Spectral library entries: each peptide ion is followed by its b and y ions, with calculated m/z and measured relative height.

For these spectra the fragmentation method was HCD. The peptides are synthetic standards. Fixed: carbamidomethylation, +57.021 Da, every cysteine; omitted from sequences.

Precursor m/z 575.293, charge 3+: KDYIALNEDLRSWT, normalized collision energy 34
120.066 <602> [y1]
244.129 <407> [b2]
296.160 <19> [b5++]
306.145 <36> [y2]
393.177 <33> [y3]
407.193 <213> [b3]
520.277 <411> [b4]
549.278 <375> [y4]
591.314 <999> [b5]
659.344 <28> [y11++]
662.362 <852> [y5]
666.351 <78> [b11++]
704.398 <363> [b6]
709.867 <53> [b12++]
777.389 <673> [y6]
818.441 <75> [b7]
906.432 <341> [y7]
947.483 <13> [b8]
1020.474 <291> [y8]
1062.510 <43> [b9]
1133.559 <16> [y9]
1175.594 <17> [b10]
1204.596 <13> [y10]

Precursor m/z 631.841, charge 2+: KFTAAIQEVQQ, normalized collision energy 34
147.076 <999> [y1]
275.135 <371> [y2]
276.171 <80> [b2]
316.692 <39> [b6++]
374.203 <85> [y3]
377.218 <88> [b3]
380.721 <79> [b7++]
445.243 <85> [b8++]
448.255 <99> [b4]
494.777 <8> [b9++]
503.246 <19> [y4]
519.293 <393> [b5]
631.305 <27> [y5]
632.377 <474> [b6]
744.389 <22> [y6]
760.435 <252> [b7]
889.478 <442> [b8]
988.546 <201> [b9]
1116.605 <72> [b10]

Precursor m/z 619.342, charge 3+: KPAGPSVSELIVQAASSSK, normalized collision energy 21
147.113 <32> [y1]
234.145 <37> [y2]
297.192 <14> [b3]
321.177 <121> [y3]
339.674 <127> [y7++]
362.703 <14> [b8++]
389.209 <407> [y8++]
408.209 <272> [y4]
427.224 <103> [b9++]
445.751 <132> [y9++]
479.246 <317> [y5]
483.766 <591> [b10++]
502.293 <71> [y10++]
538.298 <15> [b6]
540.308 <546> [b11++]
550.283 <509> [y6]
589.843 <280> [b12++]
610.330 <38> [y12++]
637.367 <62> [b7]
653.872 <201> [b13++]
678.342 <853> [y7]
689.390 <253> [b14++]
724.399 <33> [b8]
724.909 <137> [b15++]
768.425 <56> [b16++]
777.410 <999> [y8]
811.941 <18> [b17++]
853.441 <189> [b9]
855.457 <15> [b18++]
890.494 <307> [y9]
966.525 <444> [b10]
1003.578 <51> [y10]
1079.609 <327> [b11]
1178.678 <97> [b12]

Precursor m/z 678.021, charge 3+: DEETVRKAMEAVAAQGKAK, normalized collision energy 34
147.113 <999> [y1]
218.150 <191> [y2]
245.077 <953> [b2]
403.266 <261> [y4]
465.238 <110> [b8++]
531.325 <112> [y5]
602.362 <292> [y6]
630.798 <212> [b11++]
673.399 <620> [y7]
772.468 <201> [y8]
829.972 <138> [y16++]
843.505 <129> [y9]
894.493 <231> [y17++]
929.469 <106> [b8]
943.475 <98> [b18++]
1060.509 <266> [b9]

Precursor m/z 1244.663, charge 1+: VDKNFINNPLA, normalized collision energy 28
300.192 <233> [y3]
343.198 <40> [b3]
414.235 <81> [y4]
457.241 <209> [b4]
528.278 <74> [y5]
604.309 <368> [b5]
641.362 <54> [y6]
717.393 <619> [b6]
788.430 <94> [y7]
831.436 <485> [b7]
902.473 <60> [y8]
945.479 <999> [b8]
1030.568 <165> [y9]
1042.532 <127> [b9]
1145.595 <37> [y10]
1155.616 <336> [b10]